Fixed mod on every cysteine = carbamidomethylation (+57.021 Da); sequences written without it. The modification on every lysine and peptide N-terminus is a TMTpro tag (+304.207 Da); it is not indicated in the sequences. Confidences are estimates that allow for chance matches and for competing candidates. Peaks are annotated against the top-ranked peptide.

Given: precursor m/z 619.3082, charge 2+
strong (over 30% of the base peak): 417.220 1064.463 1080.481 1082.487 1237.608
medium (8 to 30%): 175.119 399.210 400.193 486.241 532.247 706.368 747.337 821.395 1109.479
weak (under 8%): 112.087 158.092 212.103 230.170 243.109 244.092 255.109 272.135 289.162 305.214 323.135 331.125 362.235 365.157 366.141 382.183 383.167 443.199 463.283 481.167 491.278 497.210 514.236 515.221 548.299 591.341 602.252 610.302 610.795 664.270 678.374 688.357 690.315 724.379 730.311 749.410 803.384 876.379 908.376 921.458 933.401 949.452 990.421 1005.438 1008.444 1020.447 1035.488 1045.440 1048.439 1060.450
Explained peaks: y(1) = 175.119, y(2) = 289.162, y(3) = 417.220, y(4) = 532.247, y(6) = 690.315, y(7) = 747.337, y(8) = 876.379, b(1) = 362.235, b(2) = 491.278, b(3) = 548.299, b(5) = 706.368, b(6) = 821.395, b(7) = 949.452, y(1)-NH3 = 158.092, y(2)-NH3 = 272.135, y(3)-H2O = 399.210, y(3)-NH3 = 400.193, y(4)-H2O = 514.236, y(4)-NH3 = 515.221, y(5)-NH3 = 602.252, y(7)-NH3 = 730.311, b(5)-H2O = 688.357, b(6)-H2O = 803.384, a(2) = 463.283, a(5) = 678.374, a(7) = 921.458, precursor-H2O++ = 610.302, precursor-NH3++ = 610.795, precursor = 1237.608, int SN(+0.98)Q = 331.125, R-NH3 immonium = 112.087, intact tag = 305.214
Assignment: GEGASN(+0.98)QNR
Est. probability: 0.99
Calculated monoisotopic mass: 1236.6019 Da
Mass error: -0.1 ppm
Cleavages seen: 7 of 8
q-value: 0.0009
Protein: Ribosome-binding protein 1 (Rrbp1, Q99PL5)
Precursor neutral mass: 1236.602 Da
Residues the ladder does not order: A4-S5

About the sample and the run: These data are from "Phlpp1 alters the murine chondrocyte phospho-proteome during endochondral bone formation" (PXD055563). The sample comes from Mus musculus. Conditions of this sample: material: chondrocytes; extract: total protein (unenriched); fraction: 06. The digest was prepared with trypsin. The instrument in this experiment was Orbitrap Fusion Lumos.